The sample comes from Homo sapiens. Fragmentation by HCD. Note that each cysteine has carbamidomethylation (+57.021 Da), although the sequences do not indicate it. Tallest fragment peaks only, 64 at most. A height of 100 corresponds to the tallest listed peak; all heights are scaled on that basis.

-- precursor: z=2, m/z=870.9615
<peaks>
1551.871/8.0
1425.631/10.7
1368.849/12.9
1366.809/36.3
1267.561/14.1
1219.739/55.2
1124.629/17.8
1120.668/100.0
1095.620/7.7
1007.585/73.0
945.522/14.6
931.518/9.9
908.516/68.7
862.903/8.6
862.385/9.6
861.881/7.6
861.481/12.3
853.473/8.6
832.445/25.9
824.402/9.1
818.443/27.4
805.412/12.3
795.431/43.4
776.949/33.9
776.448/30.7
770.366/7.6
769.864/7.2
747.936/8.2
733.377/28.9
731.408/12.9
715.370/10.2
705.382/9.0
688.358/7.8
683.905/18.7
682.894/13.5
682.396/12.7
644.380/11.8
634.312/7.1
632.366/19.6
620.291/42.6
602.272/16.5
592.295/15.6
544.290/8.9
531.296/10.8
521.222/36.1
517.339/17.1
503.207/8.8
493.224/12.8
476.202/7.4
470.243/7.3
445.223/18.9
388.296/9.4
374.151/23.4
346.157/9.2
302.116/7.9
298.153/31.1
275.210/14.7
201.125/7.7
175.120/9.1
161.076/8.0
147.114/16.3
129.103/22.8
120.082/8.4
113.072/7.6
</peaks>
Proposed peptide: (ac)-M(ox)GGAFVLVLYDEIKK
Assignment confidence: 45%
Also possible: (ac)-M(ox)GGAFVLVLYDELKK 45%
I/L variants: identical fragment masses.
Measured neutral mass: 1739.908 Da
Fragment annotation for the leading candidate:
<peaks>
1551.871/8.0 "?"
1425.631/10.7 "?"
1368.849/12.9 "?"
1366.809/36.3 "y11"
1267.561/14.1 "?"
1219.739/55.2 "y10"
1124.629/17.8 "?"
1120.668/100.0 "y9"
1095.620/7.7 "?"
1007.585/73.0 "y8"
945.522/14.6 "?"
931.518/9.9 "?"
908.516/68.7 "y7"
862.903/8.6 "?"
862.385/9.6 "?"
861.881/7.6 "?"
861.481/12.3 "?"
853.473/8.6 "?"
832.445/25.9 "?"
824.402/9.1 "?"
818.443/27.4 "?"
805.412/12.3 "?"
795.431/43.4 "y6"
776.949/33.9 "y14++ M+1"
776.448/30.7 "y14++"
770.366/7.6 "?"
769.864/7.2 "?"
747.936/8.2 "y13++"
733.377/28.9 "?"
731.408/12.9 "?"
715.370/10.2 "?"
705.382/9.0 "?"
688.358/7.8 "?"
683.905/18.7 "y11++"
682.894/13.5 "?"
682.396/12.7 "?"
644.380/11.8 "?"
634.312/7.1 "?"
632.366/19.6 "y5"
620.291/42.6 "?"
602.272/16.5 "?"
592.295/15.6 "?"
544.290/8.9 "?"
531.296/10.8 "?"
521.222/36.1 "?"
517.339/17.1 "y4"
503.207/8.8 "?"
493.224/12.8 "?"
476.202/7.4 "?"
470.243/7.3 "?"
445.223/18.9 "?"
388.296/9.4 "y3"
374.151/23.4 "?"
346.157/9.2 "?"
302.116/7.9 "?"
298.153/31.1 "?"
275.210/14.7 "y2"
201.125/7.7 "?"
175.120/9.1 "?"
161.076/8.0 "?"
147.114/16.3 "y1"
129.103/22.8 "y1-H2O"
120.082/8.4 "immonium F"
113.072/7.6 "?"
</peaks>